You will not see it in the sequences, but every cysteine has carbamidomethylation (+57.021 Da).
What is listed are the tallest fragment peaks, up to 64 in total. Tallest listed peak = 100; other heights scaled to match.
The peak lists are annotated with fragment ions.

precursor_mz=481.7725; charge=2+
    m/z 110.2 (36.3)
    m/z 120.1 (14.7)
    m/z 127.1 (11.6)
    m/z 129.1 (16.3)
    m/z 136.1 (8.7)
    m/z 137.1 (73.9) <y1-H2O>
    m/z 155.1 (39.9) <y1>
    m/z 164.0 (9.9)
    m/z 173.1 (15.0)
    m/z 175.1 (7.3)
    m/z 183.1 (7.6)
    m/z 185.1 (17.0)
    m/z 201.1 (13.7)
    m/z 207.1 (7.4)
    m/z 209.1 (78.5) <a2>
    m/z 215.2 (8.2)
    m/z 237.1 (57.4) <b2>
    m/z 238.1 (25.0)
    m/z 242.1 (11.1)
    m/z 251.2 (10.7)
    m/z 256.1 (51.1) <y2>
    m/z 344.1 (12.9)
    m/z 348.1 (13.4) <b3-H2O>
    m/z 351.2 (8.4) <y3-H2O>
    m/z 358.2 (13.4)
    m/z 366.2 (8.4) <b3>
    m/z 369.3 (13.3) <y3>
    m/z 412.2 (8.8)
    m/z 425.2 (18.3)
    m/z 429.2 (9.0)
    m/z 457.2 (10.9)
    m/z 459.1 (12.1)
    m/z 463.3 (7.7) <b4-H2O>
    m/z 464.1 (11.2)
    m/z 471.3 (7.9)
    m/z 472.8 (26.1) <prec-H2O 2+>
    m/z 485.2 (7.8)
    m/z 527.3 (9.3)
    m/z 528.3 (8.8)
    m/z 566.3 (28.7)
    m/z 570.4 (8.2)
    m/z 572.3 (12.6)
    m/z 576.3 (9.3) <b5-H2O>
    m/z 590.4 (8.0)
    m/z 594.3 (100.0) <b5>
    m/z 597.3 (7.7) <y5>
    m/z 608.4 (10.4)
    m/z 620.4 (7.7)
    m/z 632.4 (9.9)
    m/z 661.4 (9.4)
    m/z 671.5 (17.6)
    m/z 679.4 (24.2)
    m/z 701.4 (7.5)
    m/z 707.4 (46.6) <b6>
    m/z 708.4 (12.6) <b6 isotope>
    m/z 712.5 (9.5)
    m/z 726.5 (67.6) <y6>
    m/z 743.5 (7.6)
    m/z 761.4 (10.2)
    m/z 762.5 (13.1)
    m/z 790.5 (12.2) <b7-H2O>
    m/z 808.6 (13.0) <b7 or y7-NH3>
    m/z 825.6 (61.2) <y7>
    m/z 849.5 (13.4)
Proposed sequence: HVEDLLTK[+8.0142], 0.99
Modified residues: a heavy SILAC label on K8 | Formula: C36[13C]6H71N9[15N]2O14 | Error: -2.0 ppm | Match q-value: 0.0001 | Protein: Nucleoprotein TPR (TPR, P12270) | Organism: Homo sapiens | Residues the ladder does not order: D4-L5

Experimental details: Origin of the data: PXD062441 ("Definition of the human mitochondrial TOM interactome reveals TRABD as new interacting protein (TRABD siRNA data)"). Sampled organism(s): Homo sapiens. The enzyme used for digestion was trypsin. Fragmentation: HCD; instrument: Orbitrap Ascend. Fragment masses are of low resolution, good to about 0.5 m/z.